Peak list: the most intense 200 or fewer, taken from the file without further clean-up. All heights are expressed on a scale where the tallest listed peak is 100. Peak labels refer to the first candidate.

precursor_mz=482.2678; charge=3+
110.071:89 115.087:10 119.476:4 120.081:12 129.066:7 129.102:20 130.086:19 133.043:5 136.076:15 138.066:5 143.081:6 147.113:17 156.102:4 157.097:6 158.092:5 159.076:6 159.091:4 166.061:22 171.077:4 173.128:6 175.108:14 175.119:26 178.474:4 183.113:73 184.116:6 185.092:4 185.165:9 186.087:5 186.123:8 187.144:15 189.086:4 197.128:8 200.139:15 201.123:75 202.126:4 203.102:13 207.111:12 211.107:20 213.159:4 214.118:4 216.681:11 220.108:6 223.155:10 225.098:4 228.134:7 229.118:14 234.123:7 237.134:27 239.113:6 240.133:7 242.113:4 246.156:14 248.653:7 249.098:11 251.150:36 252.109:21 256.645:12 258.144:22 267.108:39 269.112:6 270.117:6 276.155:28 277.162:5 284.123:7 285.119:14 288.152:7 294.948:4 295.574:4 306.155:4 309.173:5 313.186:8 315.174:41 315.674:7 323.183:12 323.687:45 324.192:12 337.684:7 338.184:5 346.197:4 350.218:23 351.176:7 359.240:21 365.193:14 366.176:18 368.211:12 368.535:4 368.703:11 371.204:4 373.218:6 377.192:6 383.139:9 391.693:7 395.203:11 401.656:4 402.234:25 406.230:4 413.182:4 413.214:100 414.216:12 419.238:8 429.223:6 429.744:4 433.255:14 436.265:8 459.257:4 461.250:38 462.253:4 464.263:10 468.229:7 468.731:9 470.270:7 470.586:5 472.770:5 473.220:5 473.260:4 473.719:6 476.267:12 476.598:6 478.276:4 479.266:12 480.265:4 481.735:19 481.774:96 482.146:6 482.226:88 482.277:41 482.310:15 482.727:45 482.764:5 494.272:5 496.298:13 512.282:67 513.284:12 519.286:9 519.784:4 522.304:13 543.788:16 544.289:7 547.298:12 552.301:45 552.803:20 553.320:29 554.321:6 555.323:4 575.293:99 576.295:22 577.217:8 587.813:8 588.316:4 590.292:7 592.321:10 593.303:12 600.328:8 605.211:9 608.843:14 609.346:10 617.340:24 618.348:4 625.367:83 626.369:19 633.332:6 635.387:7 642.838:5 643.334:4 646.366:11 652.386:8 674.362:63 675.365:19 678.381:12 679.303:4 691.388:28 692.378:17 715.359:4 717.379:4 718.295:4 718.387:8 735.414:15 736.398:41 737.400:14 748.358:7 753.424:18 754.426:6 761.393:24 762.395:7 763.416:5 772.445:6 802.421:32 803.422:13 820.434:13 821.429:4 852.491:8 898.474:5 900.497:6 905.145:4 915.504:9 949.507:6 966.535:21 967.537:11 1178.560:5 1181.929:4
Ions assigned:
* 147.11 = y1 +K
* 276.16 = y2 +E
* 413.21 = y3 +H
* 207.11 = y3^2
* 512.28 = y4 +V
* 256.65 = y4^2
* 625.37 = y5 +L
* 313.19 = y5^2
* 753.42 = y6 +Q
* 852.49 = y7 +V
* 966.54 = y8 +N
* 552.30 = y9^2 +H
* 368.54 = y9^3
* 608.84 = y10^2 +I
* 406.23 = y10^3
* 229.12 = b2 +EV
* 479.27 = b4 +IH
* 240.13 = b4^2
* 593.30 = b5 +N
* 692.38 = b6 +V
* 820.43 = b7 +Q
* 129.10 = y1-18
* 130.09 = y1-17
* 258.14 = y2-18
* 395.20 = y3-18
* 494.27 = y4-18
* 735.41 = y6-18
* 736.40 = y6-17
* 368.21 = y6-18^2
* 368.70 = y6-17^2
* 949.51 = y8-17
* 543.79 = y9-17^2
* 600.33 = y10-17^2
* 211.11 = b2-18
* 461.25 = b4-18
* 575.29 = b5-18
* 288.15 = b5-18^2
* 674.36 = b6-18
* 337.68 = b6-18^2
* 802.42 = b7-18
* 915.50 = b8-18
* 201.12 = a2
* 476.27 = parent-18^3
* 185.17 = int. VI-28
* 186.12 = int. NV-28
* 200.14 = int. VQ-28
* 213.16 = int. VI
* 214.12 = int. NV
* 223.16 = int. IH-28
* 228.13 = int. VQ
* 237.13 = int. VH
* 239.11 = int. HE-28
* 249.10 = int. HE-18
* 251.15 = int. IH
* 252.11 = int. HN
* 267.11 = int. HE
* 350.22 = int. VIH
* 351.18 = int. HNV
* 365.19 = int. IHN
* 366.18 = int. VHE
* 464.26 = int. VIHN
* 478.28 = int. QLVH
* 110.07 = immonium H
* 202.13 = a2 13C
* 338.18 = b6-18^2 13C
* 414.22 = y3 13C
* 462.25 = b4-18 13C
* 476.60 = parent-18^3 13C
* 480.27 = b4 13C
* 513.28 = y4 13C
* 544.29 = y9-17^2 13C
* 552.80 = y9^2 13C
* 576.30 = b5-18 13C
* 609.35 = y10^2 13C
* 626.37 = y5 13C
* 675.37 = b6-18 13C
* 737.40 = y6-17 13C
* 754.43 = y6 13C
* 803.42 = b7-18 13C
* 967.54 = y8 13C
Candidates:
1. EVIHNVQLVHEK | 0.99
Precursor error: -1.3 ppm
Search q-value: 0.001
Precursor neutral mass: 1443.782 Da
Peptide ends: one end was not made by the enzyme
Order not shown by the fragments: E1-V2

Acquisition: The sample was obtained from Phaffia rhodozyma. Conditions of this sample: strain: CBS 6938; genotype: wild type; material: cells; time: 12 h culture; extract: K-ε-GG ubiquitin remnant peptide enrichment. Proteins were subjected to digestion with trypsin. Fragmentation was carried out by HCD, with Q Exactive HF-X as the instrument.